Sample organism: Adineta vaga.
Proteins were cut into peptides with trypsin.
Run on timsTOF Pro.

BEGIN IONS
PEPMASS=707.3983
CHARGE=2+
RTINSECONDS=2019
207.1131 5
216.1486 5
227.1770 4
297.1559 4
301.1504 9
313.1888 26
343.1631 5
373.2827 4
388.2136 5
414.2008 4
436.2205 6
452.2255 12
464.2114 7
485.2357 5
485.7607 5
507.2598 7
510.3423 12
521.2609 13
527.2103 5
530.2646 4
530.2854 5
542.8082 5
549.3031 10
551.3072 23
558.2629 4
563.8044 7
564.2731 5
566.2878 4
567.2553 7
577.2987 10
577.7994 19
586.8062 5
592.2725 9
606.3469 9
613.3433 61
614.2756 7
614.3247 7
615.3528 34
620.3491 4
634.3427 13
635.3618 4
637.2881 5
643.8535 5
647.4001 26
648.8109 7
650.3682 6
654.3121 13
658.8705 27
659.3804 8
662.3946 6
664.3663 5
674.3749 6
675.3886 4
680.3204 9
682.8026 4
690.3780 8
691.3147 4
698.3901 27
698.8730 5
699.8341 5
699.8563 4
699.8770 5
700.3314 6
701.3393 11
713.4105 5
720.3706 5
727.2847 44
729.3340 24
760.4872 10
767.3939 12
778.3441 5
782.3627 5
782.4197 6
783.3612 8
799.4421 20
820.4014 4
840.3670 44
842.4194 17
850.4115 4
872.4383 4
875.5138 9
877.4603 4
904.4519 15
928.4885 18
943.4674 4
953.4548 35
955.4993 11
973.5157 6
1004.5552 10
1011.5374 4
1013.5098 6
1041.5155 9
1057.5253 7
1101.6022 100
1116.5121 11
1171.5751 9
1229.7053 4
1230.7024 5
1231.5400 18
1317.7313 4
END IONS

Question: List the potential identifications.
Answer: PSKPEDLHHLIK (confidence 99%)

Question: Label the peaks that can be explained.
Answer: y3 at 373.2827; y4 at 510.3423; y5 at 647.4001; y6 at 760.4872; y7 at 875.5138; y8 at 1004.5552; y9 at 1101.6022; y9(2+) at 551.3072; y10 at 1229.7053; y10(2+) at 615.3528; y11(2+) at 658.8705; b3 at 313.1888; b6 at 654.3121; b7 at 767.3939; b8 at 904.4519; b9 at 1041.5155; b9(2+) at 521.2609; b10(2+) at 577.7994; b11(2+) at 634.3427; y10-18(2+) at 606.3469; b6-17 at 637.2881; prec-18(2+) at 698.3901; LHH internal at 388.2136; PEDLH internal at 592.2725; PEDLHH internal at 729.3340; y10 13C at 1230.7024

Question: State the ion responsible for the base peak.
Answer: That's y9 at m/z 1101.6022, in other words the last 9 residues (PEDLHHLIK), charge 1+.